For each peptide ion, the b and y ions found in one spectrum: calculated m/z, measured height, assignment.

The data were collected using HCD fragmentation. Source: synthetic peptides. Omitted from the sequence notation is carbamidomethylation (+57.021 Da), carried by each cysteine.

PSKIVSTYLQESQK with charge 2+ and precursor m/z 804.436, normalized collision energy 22
(313.19; 66.7) b3
(426.27; 66.7) b4
(525.34; 66.7) b5
(712.39; 33.3) y12 2+
(1083.53; 100.0) y9
(1182.60; 66.7) y10

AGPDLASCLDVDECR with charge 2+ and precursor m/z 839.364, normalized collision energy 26
(175.12; 4.0) y1
(226.12; 3.0) b3
(335.15; 9.0) y2
(341.15; 18.0) b4
(454.23; 26.0) b5
(464.19; 12.0) y3
(525.27; 28.0) b6
(579.22; 22.0) y4
(612.30; 7.0) b7
(678.29; 14.0) y5
(772.33; 5.0) b8
(775.33; 56.0) y13 2+
(793.31; 26.0) y6
(803.85; 7.0) y14 2+
(885.41; 7.0) b9
(906.40; 22.0) y7
(1000.44; 5.0) b10
(1066.43; 33.0) y8
(1099.51; 6.0) b11
(1153.46; 100.0) y9
(1214.54; 3.0) b12
(1224.50; 82.0) y10
(1337.58; 14.0) y11
(1452.61; 4.0) y12

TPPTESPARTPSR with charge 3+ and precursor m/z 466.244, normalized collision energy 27
(199.11; 7.0) b2
(436.24; 4.0) y8 2+
(460.25; 3.0) y4
(500.76; 2.0) y9 2+
(551.29; 7.0) y10 2+
(599.81; 100.0) y11 2+
(648.34; 3.0) y12 2+

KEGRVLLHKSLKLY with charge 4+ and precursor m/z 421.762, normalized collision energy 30
(182.08; 100.0) y1
(295.17; 19.6) y2
(296.85; 8.9) y7 3+
(311.86; 3.6) b8 3+
(312.19; 3.6) y5 2+
(342.21; 3.6) b6 2+
(354.56; 12.5) b9 3+
(372.24; 14.3) y9 3+
(376.24; 33.9) y6 2+
(383.57; 1.8) b10 3+
(398.76; 12.5) b7 2+
(421.26; 5.4) b11 3+
(423.26; 21.4) y3
(444.77; 44.6) y7 2+
(463.96; 10.7) b12 3+
(467.29; 89.3) b8 2+
(476.30; 14.3) y12 3+
(501.31; 3.6) y8 2+
(501.66; 14.3) b13 3+
(519.32; 73.2) y13 3+
(531.33; 7.1) b9 2+
(536.34; 8.9) y4
(574.85; 5.4) b10 2+
(623.38; 39.3) y5
(631.39; 25.0) b11 2+
(683.42; 5.4) b6
(695.44; 5.4) b12 2+
(751.47; 17.9) y6
(796.50; 10.7) b7
(888.53; 3.6) y7
(933.56; 7.1) b8

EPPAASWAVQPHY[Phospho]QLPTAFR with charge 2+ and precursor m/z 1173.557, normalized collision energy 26
(175.12; 8.0) y1
(322.19; 4.0) y2
(591.32; 46.0) y5
(704.41; 10.0) y6
(804.39; 6.0) y13 2+
(897.43; 17.0) y14 2+
(909.45; 8.0) b9
(940.95; 26.0) y15 2+
(976.46; 9.0) y16 2+
(1037.51; 24.0) b10
(1060.51; 69.0) y18 2+
(1075.50; 8.0) y8
(1109.04; 46.0) y19 2+
(1309.61; 100.0) y10
(1437.67; 7.0) y11
(1536.74; 11.0) y12
(1607.77; 10.0) y13